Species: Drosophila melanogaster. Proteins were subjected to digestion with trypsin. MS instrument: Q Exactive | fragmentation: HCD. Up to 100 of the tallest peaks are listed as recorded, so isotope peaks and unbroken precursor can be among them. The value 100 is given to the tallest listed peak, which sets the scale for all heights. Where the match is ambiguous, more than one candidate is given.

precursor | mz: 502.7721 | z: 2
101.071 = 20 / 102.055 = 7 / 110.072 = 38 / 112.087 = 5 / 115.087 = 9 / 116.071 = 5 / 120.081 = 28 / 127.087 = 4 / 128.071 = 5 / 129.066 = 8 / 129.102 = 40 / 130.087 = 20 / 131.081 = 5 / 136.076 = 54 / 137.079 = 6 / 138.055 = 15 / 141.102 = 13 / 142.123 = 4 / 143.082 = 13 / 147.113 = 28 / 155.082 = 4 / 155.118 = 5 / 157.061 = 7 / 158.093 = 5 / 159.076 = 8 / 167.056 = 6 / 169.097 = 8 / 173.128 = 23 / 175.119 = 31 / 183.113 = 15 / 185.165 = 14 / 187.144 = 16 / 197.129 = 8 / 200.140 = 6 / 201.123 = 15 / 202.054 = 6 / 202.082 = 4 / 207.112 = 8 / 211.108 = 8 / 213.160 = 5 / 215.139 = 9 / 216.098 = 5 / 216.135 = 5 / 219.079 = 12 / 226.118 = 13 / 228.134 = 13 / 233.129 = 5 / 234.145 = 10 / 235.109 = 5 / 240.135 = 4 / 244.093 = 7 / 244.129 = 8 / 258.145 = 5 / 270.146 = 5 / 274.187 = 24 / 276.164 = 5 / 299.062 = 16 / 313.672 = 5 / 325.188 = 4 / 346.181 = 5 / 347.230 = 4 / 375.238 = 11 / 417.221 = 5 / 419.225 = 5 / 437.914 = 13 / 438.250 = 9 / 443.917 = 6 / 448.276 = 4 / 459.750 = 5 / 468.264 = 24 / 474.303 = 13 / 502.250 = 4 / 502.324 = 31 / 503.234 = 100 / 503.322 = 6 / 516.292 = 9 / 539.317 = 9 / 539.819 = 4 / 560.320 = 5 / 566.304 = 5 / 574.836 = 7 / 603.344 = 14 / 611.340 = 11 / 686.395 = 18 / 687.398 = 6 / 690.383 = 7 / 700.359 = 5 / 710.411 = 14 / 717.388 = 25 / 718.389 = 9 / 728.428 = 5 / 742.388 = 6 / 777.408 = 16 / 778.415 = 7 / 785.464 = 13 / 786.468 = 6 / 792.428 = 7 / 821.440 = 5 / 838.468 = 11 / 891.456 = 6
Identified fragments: 175.119 (y1 +R); 274.187 (y2 +V); 603.344 (y5 +TLD); 690.383 (y6 +S); 777.408 (y7 +S); 891.456 (y8 +N); 228.134 (b2 +LN); 158.093 (y1-NH3); 211.108 (b2-NH3); 200.140 (a2); 112.087 (immonium R-NH3); 778.415 (y7 isotope)
Best match: LNSSTLDVR - 0.90
Theoretical neutral mass: 1003.5298 Da | Matched intensity: 12% | Bonds covered: 6 of 8 | Source protein: Protein slender lobes (sle, Q8INM3) | Organism: Drosophila melanogaster | Neutral mass: 1003.530 Da